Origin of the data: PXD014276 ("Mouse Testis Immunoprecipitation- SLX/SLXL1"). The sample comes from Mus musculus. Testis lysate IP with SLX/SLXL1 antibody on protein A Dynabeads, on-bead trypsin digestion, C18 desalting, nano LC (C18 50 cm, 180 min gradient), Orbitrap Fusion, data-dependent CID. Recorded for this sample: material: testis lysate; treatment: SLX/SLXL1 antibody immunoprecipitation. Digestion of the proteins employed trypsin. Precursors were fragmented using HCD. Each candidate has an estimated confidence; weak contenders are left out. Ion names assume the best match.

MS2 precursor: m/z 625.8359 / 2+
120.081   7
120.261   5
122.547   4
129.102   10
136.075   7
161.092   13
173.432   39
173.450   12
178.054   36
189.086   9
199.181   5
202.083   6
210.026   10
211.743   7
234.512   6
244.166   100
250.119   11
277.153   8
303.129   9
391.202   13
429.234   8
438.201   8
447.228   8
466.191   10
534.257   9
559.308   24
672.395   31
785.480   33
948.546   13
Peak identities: 129.10 (y1-H2O); 136.08 (Imm-Y); 161.09 (a2); 189.09 (b2); 202.08 (int SN); 244.17 (y2); 277.15 (int YL); 303.13 (b3); 429.23 (int ISLD); 438.20 (a4); 466.19 (b4); 559.31 (y5); 672.40 (y6); 785.48 (y7); 948.55 (y8)
Putative peptide: TSNYLISLDPK (prob. 99%)
Monoisotopic mass: 1249.6554 Da
Error: +1.5 ppm
Bond coverage: 6 of 10
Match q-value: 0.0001
Organism: Mus musculus
Residues the ladder does not order: T1-S2, S7-D9, P10-K11